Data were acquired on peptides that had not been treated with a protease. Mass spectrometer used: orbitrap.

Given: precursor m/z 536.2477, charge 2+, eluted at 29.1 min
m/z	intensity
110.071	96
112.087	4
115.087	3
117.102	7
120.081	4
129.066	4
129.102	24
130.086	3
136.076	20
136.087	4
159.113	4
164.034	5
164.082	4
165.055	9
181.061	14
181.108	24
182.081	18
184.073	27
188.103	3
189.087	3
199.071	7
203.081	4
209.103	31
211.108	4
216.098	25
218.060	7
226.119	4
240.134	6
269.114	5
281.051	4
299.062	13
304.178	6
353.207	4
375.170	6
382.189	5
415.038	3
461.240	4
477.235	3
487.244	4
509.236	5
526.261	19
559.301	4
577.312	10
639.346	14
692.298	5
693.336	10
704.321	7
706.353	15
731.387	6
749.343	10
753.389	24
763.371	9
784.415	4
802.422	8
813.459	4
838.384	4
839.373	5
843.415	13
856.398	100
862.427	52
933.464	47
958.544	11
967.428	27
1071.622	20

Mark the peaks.
y1 182.081; y2 269.114; y4 526.261; y5 639.346; y6 753.389; y7 856.398; b2 216.098; y4-NH3 509.236; y7-H2O 838.384; y7-NH3 839.373; y8-NH3 967.428; b2-NH3 199.071; a2 188.103; CNIR internal 487.244; Imm-R-NH3 112.087; Imm-Y 136.076

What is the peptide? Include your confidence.
  SQCNIRTSY 99%